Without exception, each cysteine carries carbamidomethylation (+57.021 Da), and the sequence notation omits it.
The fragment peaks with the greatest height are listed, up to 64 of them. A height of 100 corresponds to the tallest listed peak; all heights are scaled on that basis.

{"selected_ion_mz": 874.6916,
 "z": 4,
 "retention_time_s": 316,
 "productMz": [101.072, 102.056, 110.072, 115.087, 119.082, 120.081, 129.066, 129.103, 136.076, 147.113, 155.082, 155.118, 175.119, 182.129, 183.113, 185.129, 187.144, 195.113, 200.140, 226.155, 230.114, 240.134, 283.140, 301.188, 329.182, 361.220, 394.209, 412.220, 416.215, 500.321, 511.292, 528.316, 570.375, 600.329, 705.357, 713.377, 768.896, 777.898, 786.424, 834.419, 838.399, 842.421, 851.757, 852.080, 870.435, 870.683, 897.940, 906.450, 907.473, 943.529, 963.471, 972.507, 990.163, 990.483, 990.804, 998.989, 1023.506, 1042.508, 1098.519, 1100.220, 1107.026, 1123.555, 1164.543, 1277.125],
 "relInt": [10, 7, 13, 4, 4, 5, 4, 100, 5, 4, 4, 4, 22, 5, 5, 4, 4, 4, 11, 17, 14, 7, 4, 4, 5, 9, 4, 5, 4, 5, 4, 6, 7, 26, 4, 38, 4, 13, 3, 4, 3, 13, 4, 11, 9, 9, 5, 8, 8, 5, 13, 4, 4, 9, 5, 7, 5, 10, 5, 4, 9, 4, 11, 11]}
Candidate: KATQVGEKTPKDESANQEEPEARVPAQSESVR
ID confidence: very strong, 99%
Elemental formula: C144H239N45O56 | Calculated mass: 3494.7237 Da | Protein match: Vasodilator-stimulated phosphoprotein (VASP, P50552) | Protein positions: 276-307 | Measured neutral mass: 3494.737 Da | Residues whose order the peaks leave open: K1-A2, Q4-V5, G6-T9, P10-K11, P20-E21, A22-R23, V24-A26, Q27-E29, S30-V31
Peaks accounted for: 101.072 [Q immonium], 102.056 [E immonium], 175.119 [y1], 182.129 [b2-H2O], 183.113 [b2-NH3], 200.140 [b2], 226.155 [int. PK], 230.114 [int. TQ], 301.188 [b3], 329.182 [int. TQV], 361.220 [y3], 412.220 [b4-NH3], 416.215 [int. GEKT], 500.321 [a5], 511.292 [b5-NH3], 528.316 [b5], 600.329 [y11++], 705.357 [y6], 713.377 [y13++], 768.896 [y14-H2O++], 777.898 [y14++], 834.419 [b16-NH3++], 842.421 [y15++], 870.435 [parent-NH3++++], 870.683 [parent-NH3++++ isotope], 906.450 [y16++], 943.529 [b9], 963.471 [y17++], 972.507 [y9], 990.483 [y18-NH3++], 998.989 [y18++], 1042.508 [y19++], 1098.519 [y20-NH3++], 1107.026 [y20++], 1164.543 [y21++], 1277.125 [y23++]

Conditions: This one is from Homo sapiens. The study maps proteome changes in primary human peripheral blood mononuclear cells upon inflammatory stimulation and the counter-regulation by dexamethasone. This dataset holds the nuclear protein fraction of inflammation-stimulated cells from three donors, each split into four parts measured in duplicate. Experimental condition: material: peripheral blood mononuclear cells; treatment: inflammatory stimulation; extract: nuclear proteins; method: Q Exactive LC-MS/MS. Digestion was done with trypsin. Fragmented using HCD.